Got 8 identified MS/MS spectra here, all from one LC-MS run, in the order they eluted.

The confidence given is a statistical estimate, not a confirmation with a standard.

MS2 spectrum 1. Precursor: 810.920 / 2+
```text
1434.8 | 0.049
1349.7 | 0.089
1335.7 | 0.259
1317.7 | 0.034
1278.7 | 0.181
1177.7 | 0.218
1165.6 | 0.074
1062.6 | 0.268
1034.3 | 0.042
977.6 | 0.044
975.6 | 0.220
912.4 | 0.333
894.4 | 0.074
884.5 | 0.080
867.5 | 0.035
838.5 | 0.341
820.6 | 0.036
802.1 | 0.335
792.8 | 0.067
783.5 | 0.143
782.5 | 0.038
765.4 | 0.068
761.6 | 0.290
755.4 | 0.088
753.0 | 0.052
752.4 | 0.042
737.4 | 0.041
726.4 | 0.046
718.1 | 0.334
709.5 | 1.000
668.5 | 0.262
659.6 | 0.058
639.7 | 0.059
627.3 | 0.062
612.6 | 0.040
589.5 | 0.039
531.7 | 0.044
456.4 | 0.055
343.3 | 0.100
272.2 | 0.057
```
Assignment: VSVGTDSHEPGVIAPR
Certainty: 0.99
Bonds covered: 11 of 15
Explained peaks: 272.2 [y2], 456.4 [y4], 612.6 [y6], 709.5 [y7], 838.5 [y8], 975.6 [y9], 1062.6 [y10], 531.7 [y10++], 1177.7 [y11], 589.5 [y11++], 1335.7 [y13], 668.5 [y13++], 1434.8 [y14], 718.1 [y14++], 761.6 [y15++], 783.5 [b8], 912.4 [b9], 1165.6 [b12], 1349.7 [b14], 820.6 [y8-H2O], 1317.7 [y13-H2O], 659.6 [y13-H2O++], 765.4 [b8-H2O], 894.4 [b9-H2O], 755.4 [a8], 884.5 [a9], 343.3 [y3 or b4], 1278.7 [y12 or b13], 802.1 [precursor-H2O++]

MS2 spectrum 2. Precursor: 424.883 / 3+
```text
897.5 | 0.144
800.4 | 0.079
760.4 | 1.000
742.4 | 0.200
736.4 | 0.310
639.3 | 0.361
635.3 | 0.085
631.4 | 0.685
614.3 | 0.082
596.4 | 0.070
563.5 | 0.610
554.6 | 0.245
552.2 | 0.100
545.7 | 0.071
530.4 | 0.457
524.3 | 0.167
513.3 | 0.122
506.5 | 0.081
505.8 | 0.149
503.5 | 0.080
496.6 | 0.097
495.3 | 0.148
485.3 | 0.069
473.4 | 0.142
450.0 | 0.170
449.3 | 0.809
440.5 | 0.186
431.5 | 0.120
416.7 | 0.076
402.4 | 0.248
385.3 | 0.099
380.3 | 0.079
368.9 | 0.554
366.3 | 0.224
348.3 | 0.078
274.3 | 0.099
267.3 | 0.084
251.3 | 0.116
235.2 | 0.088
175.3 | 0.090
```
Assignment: FDLHETGAQVR
Certainty: 0.99
Bonds covered: 10 of 10
Explained peaks: 175.3 [y1], 274.3 [y2], 402.4 [y3], 473.4 [y4], 530.4 [y5], 631.4 [y6], 760.4 [y7], 897.5 [y8], 449.3 [y8++], 505.8 [y9++], 563.5 [y10++], 513.3 [b4], 800.4 [b7], 385.3 [y3-NH3], 440.5 [y8-H2O++], 554.6 [y10-H2O++], 495.3 [b4-H2O], 235.2 [a2], 348.3 [a3], 485.3 [a4]

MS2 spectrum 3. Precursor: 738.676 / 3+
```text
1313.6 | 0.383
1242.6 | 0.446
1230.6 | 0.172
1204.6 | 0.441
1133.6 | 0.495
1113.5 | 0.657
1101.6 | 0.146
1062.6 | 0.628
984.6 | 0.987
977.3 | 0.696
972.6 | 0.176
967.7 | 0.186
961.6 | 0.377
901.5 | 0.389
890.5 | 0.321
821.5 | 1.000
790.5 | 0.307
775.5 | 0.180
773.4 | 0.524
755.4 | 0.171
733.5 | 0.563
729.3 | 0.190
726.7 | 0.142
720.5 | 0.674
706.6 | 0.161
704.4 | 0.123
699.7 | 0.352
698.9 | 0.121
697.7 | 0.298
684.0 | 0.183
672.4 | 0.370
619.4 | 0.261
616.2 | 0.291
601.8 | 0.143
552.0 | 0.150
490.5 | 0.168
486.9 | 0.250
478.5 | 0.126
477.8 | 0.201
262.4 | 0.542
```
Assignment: DAERAETKAEEYTTELDSR
Certainty: 0.99
Bonds covered: 11 of 18
Explained peaks: 262.4 [y2], 490.5 [y4], 619.4 [y5], 720.5 [y6], 821.5 [y7], 984.6 [y8], 1113.5 [y9], 1242.6 [y10], 1313.6 [y11], 672.4 [b6], 773.4 [b7], 901.5 [b8], 972.6 [b9], 486.9 [b9++], 1101.6 [b10], 1230.6 [b11], 616.2 [b11++], 697.7 [b12++], 977.3 [b17++], 755.4 [b7-H2O], 477.8 [b9-H2O++]

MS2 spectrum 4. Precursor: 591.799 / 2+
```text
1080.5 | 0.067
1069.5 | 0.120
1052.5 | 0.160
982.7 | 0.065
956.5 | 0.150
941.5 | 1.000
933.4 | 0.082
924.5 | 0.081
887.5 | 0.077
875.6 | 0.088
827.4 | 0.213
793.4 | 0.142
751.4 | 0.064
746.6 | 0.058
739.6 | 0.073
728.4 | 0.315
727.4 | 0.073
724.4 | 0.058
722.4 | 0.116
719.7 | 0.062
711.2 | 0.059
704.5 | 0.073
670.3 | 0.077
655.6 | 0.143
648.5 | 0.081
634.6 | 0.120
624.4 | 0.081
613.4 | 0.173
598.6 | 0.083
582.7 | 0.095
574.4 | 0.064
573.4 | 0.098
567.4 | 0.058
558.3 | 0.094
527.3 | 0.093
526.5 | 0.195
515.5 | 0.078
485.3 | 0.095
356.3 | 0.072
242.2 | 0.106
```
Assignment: IQNVDQFYR
Certainty: 0.99
Bonds covered: 6 of 8
Explained peaks: 485.3 [y3], 613.4 [y4], 728.4 [y5], 827.4 [y6], 941.5 [y7], 1069.5 [y8], 242.2 [b2], 356.3 [b3], 924.5 [y7-NH3], 1052.5 [y8-NH3], 526.5 [y8-H2O++], 582.7 [precursor-H2O++]

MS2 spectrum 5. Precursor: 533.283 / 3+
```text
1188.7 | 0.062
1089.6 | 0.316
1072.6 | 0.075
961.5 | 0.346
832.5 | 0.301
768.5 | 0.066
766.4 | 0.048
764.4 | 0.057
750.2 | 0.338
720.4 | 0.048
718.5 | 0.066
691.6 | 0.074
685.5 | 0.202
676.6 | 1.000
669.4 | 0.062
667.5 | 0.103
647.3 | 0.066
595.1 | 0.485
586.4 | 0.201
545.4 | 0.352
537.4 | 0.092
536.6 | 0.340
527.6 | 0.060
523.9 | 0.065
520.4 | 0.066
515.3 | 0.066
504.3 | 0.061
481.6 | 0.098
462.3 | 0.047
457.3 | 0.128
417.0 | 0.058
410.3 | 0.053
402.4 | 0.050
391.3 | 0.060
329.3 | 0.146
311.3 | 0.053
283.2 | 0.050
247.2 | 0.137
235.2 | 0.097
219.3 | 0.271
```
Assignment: VFYVQEFVEKPGR
Certainty: 0.99
Bonds covered: 10 of 12
Explained peaks: 329.3 [y3], 457.3 [y4], 586.4 [y5], 685.5 [y6], 832.5 [y7], 417.0 [y7++], 961.5 [y8], 481.6 [y8++], 1089.6 [y9], 545.4 [y9++], 1188.7 [y10], 595.1 [y10++], 676.6 [y11++], 750.2 [y12++], 247.2 [b2], 410.3 [b3], 766.4 [b6], 311.3 [y3-H2O], 1072.6 [y9-NH3], 219.3 [a2], 667.5 [y6-H2O or y11-H2O++], 527.6 [precursor-H2O+++]

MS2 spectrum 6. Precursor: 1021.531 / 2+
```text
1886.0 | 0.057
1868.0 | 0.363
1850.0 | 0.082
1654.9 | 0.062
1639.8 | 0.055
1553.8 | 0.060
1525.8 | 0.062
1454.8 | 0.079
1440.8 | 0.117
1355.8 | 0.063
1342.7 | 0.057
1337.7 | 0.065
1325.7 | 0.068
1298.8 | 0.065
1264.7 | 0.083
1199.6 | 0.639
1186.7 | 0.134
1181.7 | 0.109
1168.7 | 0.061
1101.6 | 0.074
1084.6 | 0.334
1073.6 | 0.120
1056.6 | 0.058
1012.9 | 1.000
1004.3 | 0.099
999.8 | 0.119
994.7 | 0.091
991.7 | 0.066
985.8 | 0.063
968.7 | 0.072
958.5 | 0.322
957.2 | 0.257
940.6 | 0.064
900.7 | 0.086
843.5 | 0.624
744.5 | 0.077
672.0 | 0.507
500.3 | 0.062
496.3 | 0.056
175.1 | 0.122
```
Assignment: EIGATIDRIDDVGVANLDR
Certainty: 0.99
Bonds covered: 13 of 18
Explained peaks: 175.1 [y1], 744.5 [y7], 843.5 [y8], 958.5 [y9], 1073.6 [y10], 1186.7 [y11], 1342.7 [y12], 672.0 [y12++], 900.7 [y17++], 957.2 [y18++], 1084.6 [b10], 1199.6 [b11], 1298.8 [b12], 1355.8 [b13], 1454.8 [b14], 1525.8 [b15], 1639.8 [b16], 1868.0 [b18], 500.3 [y4-NH3], 940.6 [y9-H2O], 1168.7 [y11-H2O], 1325.7 [y12-NH3], 1440.8 [y13-NH3], 1553.8 [y14-NH3], 1654.9 [y15-NH3], 1181.7 [b11-H2O], 1337.7 [b13-H2O], 1850.0 [b18-H2O], 1012.9 [precursor-H2O++]

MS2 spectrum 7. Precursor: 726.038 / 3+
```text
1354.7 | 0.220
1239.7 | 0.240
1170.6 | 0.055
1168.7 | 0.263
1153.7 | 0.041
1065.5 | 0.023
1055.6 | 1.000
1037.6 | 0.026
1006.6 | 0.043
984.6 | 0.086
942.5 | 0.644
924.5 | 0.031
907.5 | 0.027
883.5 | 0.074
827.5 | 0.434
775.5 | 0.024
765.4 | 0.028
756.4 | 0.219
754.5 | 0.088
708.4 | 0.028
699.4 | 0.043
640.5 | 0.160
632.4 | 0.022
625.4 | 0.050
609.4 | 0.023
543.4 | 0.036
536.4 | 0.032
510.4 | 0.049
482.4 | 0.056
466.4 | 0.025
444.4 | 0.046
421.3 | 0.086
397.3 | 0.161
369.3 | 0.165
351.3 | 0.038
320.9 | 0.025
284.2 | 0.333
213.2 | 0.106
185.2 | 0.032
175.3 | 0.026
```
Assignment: AGIGVYC(+57.02)WVWTENPVGVLR
Certainty: 0.90
Bonds covered: 8 of 18
Explained peaks: 175.3 [y1], 444.4 [y4], 640.5 [y6], 320.9 [y6++], 754.5 [y7], 883.5 [y8], 984.6 [y9], 1170.6 [y10], 907.5 [b8], 1006.6 [b9], 369.3 [y3-H2O], 1153.7 [y10-NH3]

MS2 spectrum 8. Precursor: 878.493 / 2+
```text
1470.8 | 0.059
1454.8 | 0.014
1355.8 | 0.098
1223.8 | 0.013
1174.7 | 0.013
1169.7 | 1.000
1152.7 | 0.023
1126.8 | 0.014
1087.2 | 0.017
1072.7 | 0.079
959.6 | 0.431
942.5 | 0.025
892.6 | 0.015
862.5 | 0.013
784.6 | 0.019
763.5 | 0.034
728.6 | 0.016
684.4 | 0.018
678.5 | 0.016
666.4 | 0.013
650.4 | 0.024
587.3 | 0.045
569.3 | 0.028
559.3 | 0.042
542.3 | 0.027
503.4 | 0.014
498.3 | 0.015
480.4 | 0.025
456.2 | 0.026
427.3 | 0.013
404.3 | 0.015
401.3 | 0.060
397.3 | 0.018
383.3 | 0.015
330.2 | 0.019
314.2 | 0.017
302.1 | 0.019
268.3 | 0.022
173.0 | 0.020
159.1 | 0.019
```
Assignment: ATLDWPIPVLFVTQR
Certainty: 0.99
Bonds covered: 9 of 14
Explained peaks: 503.4 [y4], 650.4 [y5], 763.5 [y6], 959.6 [y8], 480.4 [y8++], 1072.7 [y9], 1169.7 [y10], 1355.8 [y11], 1470.8 [y12], 173.0 [b2], 401.3 [b4], 587.3 [b5], 942.5 [y8-NH3], 1152.7 [y10-NH3], 268.3 [b3-H2O], 383.3 [b4-H2O], 569.3 [b5-H2O], 559.3 [a5]

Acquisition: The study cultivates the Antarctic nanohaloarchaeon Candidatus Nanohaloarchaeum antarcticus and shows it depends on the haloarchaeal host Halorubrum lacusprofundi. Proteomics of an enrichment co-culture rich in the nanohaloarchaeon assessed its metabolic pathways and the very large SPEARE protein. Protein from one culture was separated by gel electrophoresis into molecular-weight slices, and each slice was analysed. Conditions of this sample: run type: fraction series; organism: Candidatus Nanohaloarchaeum antarcticus with Halorubrum lacusprofundi (enrichment co-culture); material: cells (whole cell protein extract); extract: SDS-PAGE gel slice, in-gel trypsin digest; fraction: gel slice below 52 kDa. Enzymatic digestion was performed using trypsin. Spectra from Orbitrap Fusion Lumos. Fragment m/z values are accurate only to about 0.5.